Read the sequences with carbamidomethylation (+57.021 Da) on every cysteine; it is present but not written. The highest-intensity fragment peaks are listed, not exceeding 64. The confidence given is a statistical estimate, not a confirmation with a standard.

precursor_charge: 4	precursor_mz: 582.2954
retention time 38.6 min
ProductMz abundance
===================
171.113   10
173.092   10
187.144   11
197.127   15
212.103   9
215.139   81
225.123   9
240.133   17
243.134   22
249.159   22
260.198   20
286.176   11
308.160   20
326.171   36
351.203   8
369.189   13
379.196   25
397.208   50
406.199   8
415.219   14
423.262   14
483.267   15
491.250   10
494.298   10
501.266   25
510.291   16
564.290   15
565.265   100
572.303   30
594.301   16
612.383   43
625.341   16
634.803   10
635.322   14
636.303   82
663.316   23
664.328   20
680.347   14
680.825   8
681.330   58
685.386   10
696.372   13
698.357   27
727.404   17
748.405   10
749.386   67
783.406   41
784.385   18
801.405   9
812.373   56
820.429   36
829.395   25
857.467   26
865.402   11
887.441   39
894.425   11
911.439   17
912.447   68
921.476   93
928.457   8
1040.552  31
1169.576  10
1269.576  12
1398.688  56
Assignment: QTRPQSMVASAEKESAMAYIK [very strong]
PTMs: none | Formula: C98H164N28O33S2 | Calculated monoisotopic mass: 2325.1457 Da | Precursor error: +2.9 ppm | Cleavages seen: 14 of 20 | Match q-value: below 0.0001 | Organism: Sordaria macrospora
Fragment ions: 912.45 y8+ | 749.39 y14++ | 681.33 b6-NH3+ | 1398.69 y13+ | 812.37 b7-NH3+ | 783.41 y7+ | 1040.55 y9+ | 698.36 b6+ | 829.40 b7+ | 260.20 y2+ | 664.33 y12++ | 911.44 b8-NH3+ | 625.34 y5+ | 594.30 b5-NH3+ | 483.27 b4+ | 680.35 b6-H2O+ | 423.26 y3+ | 696.37 y6+ | 369.19 b3-NH3+ | 1269.58 b12-NH3+ | 894.43 y8-H2O+ | 171.11 internal VA | 1169.58 y10+ | 494.30 y4+ | 491.25 b9-H2O++ | 634.80 b12-H2O++ | 212.10 b2-H2O+ | 801.41 a7+ | 406.20 b7-H2O++ | 928.46 b8+

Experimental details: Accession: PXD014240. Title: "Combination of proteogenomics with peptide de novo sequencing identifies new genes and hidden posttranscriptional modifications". organism=Sordaria macrospora. The peptides result from digestion with trypsin.